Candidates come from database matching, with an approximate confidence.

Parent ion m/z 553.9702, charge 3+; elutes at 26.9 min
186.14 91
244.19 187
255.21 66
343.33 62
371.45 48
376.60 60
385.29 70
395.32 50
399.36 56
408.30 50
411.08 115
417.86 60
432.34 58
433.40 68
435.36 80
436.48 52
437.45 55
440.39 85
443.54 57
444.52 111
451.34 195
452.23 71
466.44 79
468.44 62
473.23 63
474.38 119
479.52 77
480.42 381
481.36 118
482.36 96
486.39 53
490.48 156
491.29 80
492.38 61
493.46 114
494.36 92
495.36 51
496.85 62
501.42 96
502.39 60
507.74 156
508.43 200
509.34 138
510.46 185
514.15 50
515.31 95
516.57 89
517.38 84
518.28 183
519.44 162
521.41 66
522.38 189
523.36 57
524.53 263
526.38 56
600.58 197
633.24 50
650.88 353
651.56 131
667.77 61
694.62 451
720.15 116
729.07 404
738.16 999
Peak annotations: 451.34 y(4)+; 600.58 y(11)++; 650.88 y(12)++ +T; 694.62 y(13)++ +S; 738.16 y(14)++ +S; 186.14 b(2)+ +AN; 729.07 y(14)-H2O++; 255.21 b(3)-H2O+; 452.23 y(4)+ M+1
Top hit: ANSSTTTLDAIK(+6)PNSK(+6) - 0.65
Precursor neutral mass: 1658.889 Da

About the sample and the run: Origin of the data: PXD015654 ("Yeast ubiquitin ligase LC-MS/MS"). Derived from Saccharomyces cerevisiae. The digest was prepared with trypsin. Instrument and fragmentation method: LTQ Orbitrap Velos, CID. Fragments were measured at unit resolution, so match them within 0.5 m/z.